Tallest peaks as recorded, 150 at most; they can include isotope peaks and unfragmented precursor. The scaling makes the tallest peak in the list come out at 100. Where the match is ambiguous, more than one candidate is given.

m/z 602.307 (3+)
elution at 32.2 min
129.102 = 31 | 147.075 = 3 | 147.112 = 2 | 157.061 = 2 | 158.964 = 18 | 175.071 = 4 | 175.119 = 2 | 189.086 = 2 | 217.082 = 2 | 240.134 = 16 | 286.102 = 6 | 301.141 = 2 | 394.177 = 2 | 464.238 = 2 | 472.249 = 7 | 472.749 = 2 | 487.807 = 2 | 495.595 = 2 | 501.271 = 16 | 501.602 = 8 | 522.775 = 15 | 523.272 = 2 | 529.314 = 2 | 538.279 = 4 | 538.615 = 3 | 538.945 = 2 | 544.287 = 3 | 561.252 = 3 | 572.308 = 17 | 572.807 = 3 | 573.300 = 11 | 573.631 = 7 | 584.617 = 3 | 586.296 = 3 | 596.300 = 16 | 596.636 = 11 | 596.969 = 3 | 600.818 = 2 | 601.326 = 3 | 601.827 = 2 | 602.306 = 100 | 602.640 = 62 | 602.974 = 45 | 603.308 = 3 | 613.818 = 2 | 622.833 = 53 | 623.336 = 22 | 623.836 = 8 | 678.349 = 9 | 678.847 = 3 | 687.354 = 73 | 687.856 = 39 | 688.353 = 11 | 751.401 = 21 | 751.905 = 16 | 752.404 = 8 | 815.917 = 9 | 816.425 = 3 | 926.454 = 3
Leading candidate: SSEKETVTPTSERPTR, firm, 99%
Modifications: none; Formula: C73H125N23O30; Theoretical neutral mass: 1803.8963 Da; Explained intensity: 83%; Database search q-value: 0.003; Observed mass: 1803.899 Da
Peak labels: 147.08 a2, 157.06 b2-H2O, 175.07 b2, 175.12 y1, 189.09 int. TS, 217.08 int. SE, 286.10 b3-H2O, 472.25 y8++, 472.75 y8++ M+1, 501.27 y13+++, 501.60 y13+++ M+1, 522.78 y9++, 523.27 y9++ M+1, 544.29 y14+++, 561.25 b5, 572.31 y10++, 572.81 y10++ M+1, 596.30 precursor-H2O+++, 596.64 precursor-H2O+++ M+1, 596.97 precursor-H2O+++ M+2, 602.31 precursor+++, 602.64 precursor+++ M+1, 602.97 precursor+++ M+2, 603.31 precursor+++ M+3, 622.83 y11++, 623.34 y11++ M+1, 623.84 y11++ M+2, 678.35 y12-H2O++, 678.85 y12-H2O++ M+1, 687.35 y12++, 687.86 y12++ M+1, 688.35 y12++ M+2, 751.40 y13++, 751.91 y13++ M+1, 752.40 y13++ M+2, 815.92 y14++, 816.43 y14++ M+1

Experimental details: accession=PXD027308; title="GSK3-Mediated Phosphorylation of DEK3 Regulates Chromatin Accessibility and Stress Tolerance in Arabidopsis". Species: Arabidopsis thaliana. Conditions of this sample: material: seedling nuclei; time: 10 days old; genotype: DEK3 T313D-GFP (phospho-mimic); treatment: GFP immunoprecipitation; extract: anti-GFP pull-down of cross-linked nuclear extract. Cleaved with trypsin. Acquisition: HCD on Q Exactive.